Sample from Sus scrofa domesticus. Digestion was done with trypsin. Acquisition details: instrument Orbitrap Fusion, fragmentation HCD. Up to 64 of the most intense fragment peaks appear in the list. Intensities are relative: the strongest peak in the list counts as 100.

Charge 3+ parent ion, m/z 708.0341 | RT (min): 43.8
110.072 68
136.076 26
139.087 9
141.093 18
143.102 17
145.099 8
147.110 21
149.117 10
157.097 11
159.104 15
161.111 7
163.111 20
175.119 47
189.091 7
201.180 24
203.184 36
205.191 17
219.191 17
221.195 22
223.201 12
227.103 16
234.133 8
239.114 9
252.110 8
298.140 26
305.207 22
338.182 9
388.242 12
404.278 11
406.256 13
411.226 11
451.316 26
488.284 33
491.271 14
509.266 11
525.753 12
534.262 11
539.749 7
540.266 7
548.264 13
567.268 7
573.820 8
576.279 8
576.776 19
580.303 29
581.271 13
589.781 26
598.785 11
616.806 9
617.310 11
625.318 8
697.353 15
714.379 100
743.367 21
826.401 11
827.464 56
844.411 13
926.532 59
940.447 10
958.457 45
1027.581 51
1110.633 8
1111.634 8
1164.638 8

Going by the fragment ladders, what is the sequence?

The precursor's neutral mass is 2121.080 Da, given m/z 708.0341 and charge 3+.

Reading from the C-terminal end, the y series starts at water plus a proton (19.018):
y1 175.119: +156.101 = R
y(n) 488.284: +313.165 = a gap, left open
y(n) 714.379: +226.095 = possibly E + P (order not shown)
y(n) 827.464: +113.085 = L/I
y(n) 926.532: +99.068 = V
y(n) 1027.581: +101.049 = T
y(n) 1164.638: +137.057 = H
Between the last y ion and the whole peptide (MH+): 957.45 = a gap, left open

Stepping through the b ions from the N-terminus, beginning from a proton (1.007):
b1 406.256: +405.249 = T with the terminal +304.21
b2 509.266: +103.010 = C
b3 580.303: +71.037 = A
b4 743.367: +163.064 = Y
b5 844.411: +101.044 = T
b6 958.457: +114.046 = N

Putting the steps together: [iTRAQ8plex]-TCAYTNHTVL<gap 226.095><gap 313.165>R. This is not a full sequence. Each L may be isoleucine.

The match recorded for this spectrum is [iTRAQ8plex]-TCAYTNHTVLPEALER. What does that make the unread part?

226.095 Da is PE, whose residues add up to 226.095.
313.165 Da is ALE, whose residues add up to 313.164.
Total: 2121.083 Da calculated, 2121.080 Da from the precursor.

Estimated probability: 99%
Matched peaks: y1 = 175.119, y4 = 488.284, y6 = 714.379, y7 = 827.464, y8 = 926.532, y9 = 1027.581, y10 = 1164.638, b1 = 406.256, b2 = 509.266, b3 = 580.303, b4 = 743.367, b5 = 844.411, b6 = 958.457, b7^2+ = 548.264, b8^2+ = 598.785, y6-NH3 = 697.353, y10-H2O^2+ = 573.820, b5-H2O = 826.401, b6-H2O = 940.447, b7-NH3^2+ = 539.749, b8-H2O^2+ = 589.781, int PE = 227.103, int HT = 239.114, int NH = 252.110, int PEA = 298.140, int HTV = 338.182, int LPEA = 411.226, int PEALE = 540.266, immonium H = 110.072, immonium Y = 136.076